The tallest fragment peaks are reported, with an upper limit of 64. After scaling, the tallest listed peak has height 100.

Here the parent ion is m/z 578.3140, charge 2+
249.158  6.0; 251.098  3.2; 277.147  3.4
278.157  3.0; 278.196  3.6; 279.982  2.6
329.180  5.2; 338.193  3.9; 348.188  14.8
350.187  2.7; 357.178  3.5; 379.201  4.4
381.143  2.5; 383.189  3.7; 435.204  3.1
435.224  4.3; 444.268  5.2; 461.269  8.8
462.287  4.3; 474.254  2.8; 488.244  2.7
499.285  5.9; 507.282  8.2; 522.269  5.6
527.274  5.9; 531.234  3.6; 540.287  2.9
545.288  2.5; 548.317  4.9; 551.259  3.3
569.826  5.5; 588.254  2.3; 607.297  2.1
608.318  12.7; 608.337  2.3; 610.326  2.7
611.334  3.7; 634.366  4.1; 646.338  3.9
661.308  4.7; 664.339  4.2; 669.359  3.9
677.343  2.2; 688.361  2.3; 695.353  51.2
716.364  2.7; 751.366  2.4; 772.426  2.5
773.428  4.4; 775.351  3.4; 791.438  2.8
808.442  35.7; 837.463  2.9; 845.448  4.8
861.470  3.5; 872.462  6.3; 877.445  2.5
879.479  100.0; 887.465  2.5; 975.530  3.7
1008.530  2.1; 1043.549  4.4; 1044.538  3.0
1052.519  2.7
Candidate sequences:
  LYALSTTATSK (0.99)
PTMs: none; Calculated mass: 1154.6183 Da; Share of listed intensity explained: 58%; Bond coverage: 5 of 10; Precursor neutral mass: 1154.613 Da; Residues whose order the peaks leave open: L1-Y2, T7-K11
Labelled peaks:
m/z 507.282: y5
m/z 608.318: y6
m/z 695.353: y7
m/z 808.442: y8
m/z 879.479: y9
m/z 348.188: b3
m/z 461.269: b4
m/z 548.317: b5
m/z 677.343: y7-H2O
m/z 861.470: y9-H2O
m/z 249.158: a2
m/z 435.224: internal-YALS

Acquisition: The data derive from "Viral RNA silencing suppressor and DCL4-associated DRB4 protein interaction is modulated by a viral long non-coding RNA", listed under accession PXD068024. Organism(s): Nicotiana benthamiana. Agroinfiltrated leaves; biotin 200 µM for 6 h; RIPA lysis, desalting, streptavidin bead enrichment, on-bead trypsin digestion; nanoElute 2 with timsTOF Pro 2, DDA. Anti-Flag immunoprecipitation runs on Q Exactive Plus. The sample: material: leaf; treatment: TurboID-EYFP-p14 (bait); extract: streptavidin enrichment of biotinylated proteins; dose: 200 µM biotin; time: 40 h post-infiltration plus 6 h biotin; method: timsTOF Pro 2, DDA. The proteins underwent trypsin digestion.